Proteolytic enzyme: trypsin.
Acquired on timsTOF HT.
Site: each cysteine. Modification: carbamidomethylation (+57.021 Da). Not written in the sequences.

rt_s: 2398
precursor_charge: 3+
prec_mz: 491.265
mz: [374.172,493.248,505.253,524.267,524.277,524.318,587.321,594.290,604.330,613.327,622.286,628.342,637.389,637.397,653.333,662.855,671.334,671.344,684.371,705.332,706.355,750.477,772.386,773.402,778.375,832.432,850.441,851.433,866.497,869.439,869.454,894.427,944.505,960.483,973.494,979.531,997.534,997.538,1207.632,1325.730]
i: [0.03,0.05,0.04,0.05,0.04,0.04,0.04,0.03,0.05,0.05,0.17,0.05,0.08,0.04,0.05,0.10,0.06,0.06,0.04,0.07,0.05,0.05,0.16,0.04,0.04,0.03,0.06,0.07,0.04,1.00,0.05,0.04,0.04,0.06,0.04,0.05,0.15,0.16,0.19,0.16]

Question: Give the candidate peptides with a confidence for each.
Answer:
* FVEVKPTFFETK - very high, 99%

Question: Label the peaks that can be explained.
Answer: 524.27 -> y4, 671.34 -> y5, 772.39 -> y6, 869.44 -> y7, 997.53 -> y8, 613.33 -> y10^2, 662.86 -> y11^2, 653.33 -> y5-H2O, 851.43 -> y7-H2O, 979.53 -> y8-H2O, 1207.63 -> y10-H2O, 493.25 -> internal PTFF, 622.29 -> internal PTFFE